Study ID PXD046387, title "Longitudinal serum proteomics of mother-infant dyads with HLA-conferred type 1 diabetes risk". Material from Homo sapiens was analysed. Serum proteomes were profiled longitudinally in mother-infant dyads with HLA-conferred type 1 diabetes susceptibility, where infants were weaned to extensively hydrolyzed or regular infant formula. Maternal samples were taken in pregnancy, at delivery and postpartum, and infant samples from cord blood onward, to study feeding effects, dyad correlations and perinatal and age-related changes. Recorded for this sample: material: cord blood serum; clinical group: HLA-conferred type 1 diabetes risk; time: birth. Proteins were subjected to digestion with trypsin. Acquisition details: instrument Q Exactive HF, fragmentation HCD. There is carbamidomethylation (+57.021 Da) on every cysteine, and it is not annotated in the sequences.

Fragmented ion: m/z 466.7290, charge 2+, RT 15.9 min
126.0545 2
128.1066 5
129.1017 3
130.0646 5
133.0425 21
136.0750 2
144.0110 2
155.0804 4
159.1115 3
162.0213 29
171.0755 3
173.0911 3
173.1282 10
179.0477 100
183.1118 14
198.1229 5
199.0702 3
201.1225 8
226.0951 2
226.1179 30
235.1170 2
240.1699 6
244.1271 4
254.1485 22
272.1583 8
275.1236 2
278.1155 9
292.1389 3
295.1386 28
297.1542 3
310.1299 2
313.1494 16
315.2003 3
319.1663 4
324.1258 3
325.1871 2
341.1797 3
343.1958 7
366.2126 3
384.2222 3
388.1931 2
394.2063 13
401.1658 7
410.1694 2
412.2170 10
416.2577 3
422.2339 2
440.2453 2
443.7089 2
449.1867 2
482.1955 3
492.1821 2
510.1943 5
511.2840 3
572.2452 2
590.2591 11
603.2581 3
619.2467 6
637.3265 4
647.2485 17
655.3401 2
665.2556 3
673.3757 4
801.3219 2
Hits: {"VTAAPQSVC": "near certain, 99%"}
PTMs: only the fixed ones
Molecular formula: C38H65N11O14S
Calculated mass: 931.4433 Da
Precursor error: +0.1 ppm
Observed mass: 931.443 Da
Termini: one end was not made by the enzyme
Residues the ladder does not order: V1-T2, Q6-S7
Peak identities: y1 179.0477, int(PQ) 226.1179, int(PQS-H2O) 295.1386, b3-H2O 254.1485, imm C(cam) 133.0425, int(PQS) 313.1494, b2-H2O 183.1118, y5 590.2591, int(PQSV) 412.2170, a2 173.1282, y2 278.1155, b2 201.1225, b3 272.1583, b4 343.1958, int(PQ-CO) 198.1229, int(TA-H2O) 155.0804, int(TAA) 244.1271, b7-H2O 637.3265, a4 315.2003, int(TA) 173.0911, int(TAAP) 341.1797, int(APQ) 297.1542, b5 440.2453, y5-H2O 572.2452, b5-H2O 422.2339, b4-H2O 325.1871, b7 655.3401